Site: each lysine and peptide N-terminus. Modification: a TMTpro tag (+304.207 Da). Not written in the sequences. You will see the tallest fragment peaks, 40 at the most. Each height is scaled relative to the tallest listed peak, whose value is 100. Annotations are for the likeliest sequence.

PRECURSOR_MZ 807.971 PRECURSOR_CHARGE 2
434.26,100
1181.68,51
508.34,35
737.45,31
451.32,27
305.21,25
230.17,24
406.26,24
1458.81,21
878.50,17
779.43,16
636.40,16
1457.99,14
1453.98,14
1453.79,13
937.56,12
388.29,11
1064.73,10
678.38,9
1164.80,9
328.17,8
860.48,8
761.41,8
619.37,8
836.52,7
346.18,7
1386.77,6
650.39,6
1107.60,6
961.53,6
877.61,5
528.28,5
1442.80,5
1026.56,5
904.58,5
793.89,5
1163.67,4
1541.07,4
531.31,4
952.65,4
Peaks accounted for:
mz,ion
305.21,tag ion
328.17,int. PFT-H2O
346.18,int. PFT
406.26,a1
434.26,b1
451.32,y1
508.34,y2
531.31,b2
619.37,y3-NH3
636.40,y3
650.39,a3
678.38,b3
737.45,y4
761.41,b4-H2O
779.43,b4
836.52,y5
860.48,b5-H2O
878.50,b5
937.56,y6
961.53,b6-H2O
1107.60,b7
1163.67,y8-H2O
1181.68,y8
Assignment: EPFTVTQGK
Match probability: 99%
PTMs: only the fixed ones | Molecular formula: C61[13C]14H121N13[15N]4O21 | Intensity explained: 73% | Bonds covered: 8 of 8 | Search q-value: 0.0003

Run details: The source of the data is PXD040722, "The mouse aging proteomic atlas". organism=Mus musculus. Sample conditions: strain: C57BL/6J; genotype: wild type; mixed in run: ages 6, 15, 24 and 30 months. Digestion enzyme: trypsin. Instrument | Orbitrap Fusion Lumos.